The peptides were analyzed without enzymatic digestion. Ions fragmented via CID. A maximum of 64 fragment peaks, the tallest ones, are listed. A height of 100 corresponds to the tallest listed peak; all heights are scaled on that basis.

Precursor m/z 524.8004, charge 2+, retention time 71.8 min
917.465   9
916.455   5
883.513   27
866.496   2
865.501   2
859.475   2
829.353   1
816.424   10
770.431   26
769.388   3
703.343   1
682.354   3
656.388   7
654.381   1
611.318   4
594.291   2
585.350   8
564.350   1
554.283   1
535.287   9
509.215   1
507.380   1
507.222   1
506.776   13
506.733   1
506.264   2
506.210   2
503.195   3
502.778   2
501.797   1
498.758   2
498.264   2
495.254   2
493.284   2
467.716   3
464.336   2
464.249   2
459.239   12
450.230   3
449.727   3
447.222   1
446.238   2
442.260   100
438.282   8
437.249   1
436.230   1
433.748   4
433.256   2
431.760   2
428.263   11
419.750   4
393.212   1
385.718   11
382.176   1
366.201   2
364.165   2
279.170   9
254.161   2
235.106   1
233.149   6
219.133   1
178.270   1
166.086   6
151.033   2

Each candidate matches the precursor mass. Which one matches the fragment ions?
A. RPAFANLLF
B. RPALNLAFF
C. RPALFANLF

Answer: C (RPALFANLF). Ion types: b and y; matched: 7 for A, 6 for B and 13 for C.

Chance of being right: 99%
Explained peaks:
| m/z | ion |
|---|---|
| 166.086 | y1 |
| 254.161 | b2 |
| 279.170 | y2 |
| 385.718 | b7++ |
| 393.212 | y3 |
| 433.256 | b8-H2O++ |
| 433.748 | b8-NH3++ |
| 438.282 | b4 |
| 442.260 | b8++ |
| 446.238 | y4-H2O |
| 447.222 | y4-NH3 |
| 464.249 | y4 |
| 585.350 | b5 |
| 594.291 | y5-NH3 |
| 611.318 | y5 |
| 656.388 | b6 |
| 770.431 | b7 |
| 865.501 | b8-H2O |
| 883.513 | b8 |